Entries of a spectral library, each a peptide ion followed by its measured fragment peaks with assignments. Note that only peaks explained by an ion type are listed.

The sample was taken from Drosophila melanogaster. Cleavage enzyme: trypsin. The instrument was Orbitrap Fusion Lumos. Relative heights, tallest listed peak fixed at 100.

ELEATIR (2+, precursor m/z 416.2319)
• 175.118 → 40 = y1;
• 215.138 → 35 = a2;
• 225.121 → 17 = b2-18;
• 243.135 → 8 = b2;
• 288.202 → 20 = y2;
• 389.251 → 30 = y3;
• 460.285 → 48 = y4;
• 571.314 → 39 = y5-18;
• 572.311 → 56 = y5-17;
• 589.334 → 100 = y5
Conf.: strong, 95%

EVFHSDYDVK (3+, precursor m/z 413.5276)
• 120.080 → 31 = Imm-F;
• 129.101 → 32 = y1-18;
• 130.085 → 28 = y1-17;
• 136.075 → 51 = Imm-Y;
• 147.112 → 47 = y1;
• 201.123 → 17 = a2;
• 246.181 → 100 = y2;
• 340.122 → 10 = internal-HSD;
• 361.205 → 18 = y3;
• 495.233 → 11 = b4-18;
• 496.724 → 10 = y8-18^2+;
• 505.736 → 10 = y8^2+;
• 524.271 → 21 = y4;
• 697.292 → 49 = b6-18;
• 708.311 → 8 = y6-18;
• 726.332 → 52 = y6;
• 863.385 → 54 = y7
Conf.: very strong, 99%

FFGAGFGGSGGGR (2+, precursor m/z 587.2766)
• 120.080 → 20 = Imm-F;
• 205.097 → 3 = internal-FG;
• 267.148 → 30 = a2;
• 295.144 → 7 = b2;
• 352.165 → 15 = b3;
• 490.236 → 9 = y6;
• 547.258 → 34 = y7;
• 694.326 → 14 = y8;
• 751.350 → 53 = y9;
• 822.387 → 15 = y10;
• 862.380 → 4 = y11-17;
• 879.404 → 100 = y11
Conf.: very strong, 99%

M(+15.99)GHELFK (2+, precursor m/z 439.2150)
• 110.070 → 21 = Imm-H;
• 120.080 → 48 = Imm-F;
• 129.101 → 85 = y1-18;
• 130.085 → 59 = y1-17;
• 141.067 → 9 = b2-64;
• 147.112 → 93 = y1;
• 177.069 → 12 = a2;
• 205.065 → 14 = b2;
• 276.169 → 9 = y2-18;
• 294.181 → 47 = y2;
• 324.127 → 22 = internal-GHE;
• 337.187 → 78 = y5^2+;
• 342.122 → 24 = b3;
• 365.697 → 13 = y6^2+;
• 380.194 → 11 = internal-HEL;
• 437.213 → 17 = internal-GHEL;
• 471.168 → 42 = b4;
• 520.253 → 44 = b5-64;
• 527.258 → 13 = internal-HELF;
• 536.307 → 45 = y4;
• 556.256 → 23 = a5;
• 584.253 → 100 = b5;
• 667.321 → 37 = b6-64;
• 673.366 → 74 = y5;
• 730.388 → 63 = y6
Conf.: very strong, 99%